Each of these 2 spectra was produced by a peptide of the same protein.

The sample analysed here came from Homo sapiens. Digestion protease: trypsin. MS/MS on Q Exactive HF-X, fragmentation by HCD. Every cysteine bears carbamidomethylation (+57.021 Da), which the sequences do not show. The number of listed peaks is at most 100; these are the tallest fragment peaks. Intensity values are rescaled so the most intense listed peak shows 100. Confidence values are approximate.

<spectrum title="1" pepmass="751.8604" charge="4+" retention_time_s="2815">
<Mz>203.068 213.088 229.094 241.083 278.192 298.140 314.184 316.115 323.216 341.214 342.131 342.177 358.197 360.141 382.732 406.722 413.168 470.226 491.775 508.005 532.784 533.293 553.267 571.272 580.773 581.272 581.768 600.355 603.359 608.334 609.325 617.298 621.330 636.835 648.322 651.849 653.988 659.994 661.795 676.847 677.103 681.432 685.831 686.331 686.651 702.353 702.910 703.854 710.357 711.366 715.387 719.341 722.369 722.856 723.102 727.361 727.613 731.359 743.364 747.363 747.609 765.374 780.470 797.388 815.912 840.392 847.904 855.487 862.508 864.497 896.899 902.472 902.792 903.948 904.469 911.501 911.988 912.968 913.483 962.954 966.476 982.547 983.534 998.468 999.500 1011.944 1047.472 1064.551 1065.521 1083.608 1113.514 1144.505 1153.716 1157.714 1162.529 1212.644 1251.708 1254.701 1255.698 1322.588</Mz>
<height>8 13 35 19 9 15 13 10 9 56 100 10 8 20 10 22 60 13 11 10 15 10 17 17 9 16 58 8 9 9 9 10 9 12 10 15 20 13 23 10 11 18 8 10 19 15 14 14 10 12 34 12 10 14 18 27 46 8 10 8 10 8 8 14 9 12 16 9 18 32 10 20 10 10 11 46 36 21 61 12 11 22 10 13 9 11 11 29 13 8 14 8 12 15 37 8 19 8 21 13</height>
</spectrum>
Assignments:
m/z 278.192: y2
m/z 681.432: y6
m/z 341.214: y6^2
m/z 553.267: y9^2
m/z 617.298: y11^2
m/z 685.831: y12^2
m/z 896.899: y16^2
m/z 1011.944: y18^2
m/z 1047.472: y19^2
m/z 723.102: y27^4
m/z 203.068: b2
m/z 715.387: b7
m/z 358.197: b7^2
m/z 406.722: b8^2
m/z 911.501: b9
m/z 982.547: b10
m/z 491.775: b10^2
m/z 1083.608: b11
m/z 1212.644: b12
m/z 1162.529: b22^2
m/z 382.732: y7-H3PO4^2
m/z 636.835: y12-H3PO4^2
m/z 710.357: y13-H3PO4^2
m/z 797.388: y15-H3PO4^2
m/z 847.904: y16-H3PO4^2
m/z 962.954: y18-H3PO4^2
m/z 533.293: b11-H2O^2
m/z 998.468: b20-H2O^2
m/z 1113.514: b22-H3PO4^2
m/z 727.361: p-H3PO4^4
m/z 747.363: p-H2O^4
m/z 747.609: p-NH3^4
m/z 686.331: y12^2 13C
m/z 727.613: p-H3PO4^4 13C
Peptide candidates: {"DSPGR(+6.02)PVPVATETSSM(+15.99)HGANET(+79.97)PSGR(+6.02)PR(+6.02)": "98%"}

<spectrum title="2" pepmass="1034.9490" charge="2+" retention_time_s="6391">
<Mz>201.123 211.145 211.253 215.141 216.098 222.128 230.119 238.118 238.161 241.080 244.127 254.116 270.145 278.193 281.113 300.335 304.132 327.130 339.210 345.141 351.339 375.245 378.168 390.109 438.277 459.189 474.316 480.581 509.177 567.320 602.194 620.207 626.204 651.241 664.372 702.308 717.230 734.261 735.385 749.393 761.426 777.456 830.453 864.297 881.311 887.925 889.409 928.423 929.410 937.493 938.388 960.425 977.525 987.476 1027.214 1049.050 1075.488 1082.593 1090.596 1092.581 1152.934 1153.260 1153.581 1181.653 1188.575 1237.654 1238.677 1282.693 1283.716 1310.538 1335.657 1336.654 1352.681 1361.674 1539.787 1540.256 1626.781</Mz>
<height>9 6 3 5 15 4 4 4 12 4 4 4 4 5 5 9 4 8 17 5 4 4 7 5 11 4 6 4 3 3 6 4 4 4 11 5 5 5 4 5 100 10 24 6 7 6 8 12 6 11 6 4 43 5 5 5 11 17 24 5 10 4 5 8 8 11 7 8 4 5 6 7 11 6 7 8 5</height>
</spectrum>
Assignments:
m/z 238.161: y2
m/z 339.210: y3
m/z 438.277: y4
m/z 567.320: y5
m/z 664.372: y6
m/z 761.426: y7
m/z 928.423: y8
m/z 1075.488: y9
m/z 1188.575: y10
m/z 1335.657: y11
m/z 216.098: b2
m/z 345.141: b3
m/z 881.311: b7
m/z 830.453: y8-H3PO4
m/z 977.525: y9-H3PO4
m/z 1090.596: y10-H3PO4
m/z 1626.781: y14-H3PO4
m/z 327.130: b3-H2O
m/z 602.194: b5-NH3
m/z 201.123: int VT
m/z 390.109: int NCD
m/z 509.177: int FS(+79.97)PP
m/z 1336.654: y11 13C
Peptide candidates: {"NTENCDFLFS(+79.97)PPEVTGR(+6.02)": "99%"}

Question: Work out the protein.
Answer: Transforming acidic coiled-coil-containing protein 3 (TACC3, Q9Y6A5).

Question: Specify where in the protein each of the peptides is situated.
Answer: NTENCDFLFSPPEVTGR (16-32), DSPGRPVPVATETSSMHGANETPSGRPR (569-596).

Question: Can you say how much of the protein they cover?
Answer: Of the 838 residues in the protein, the peptides cover 45, or 5%.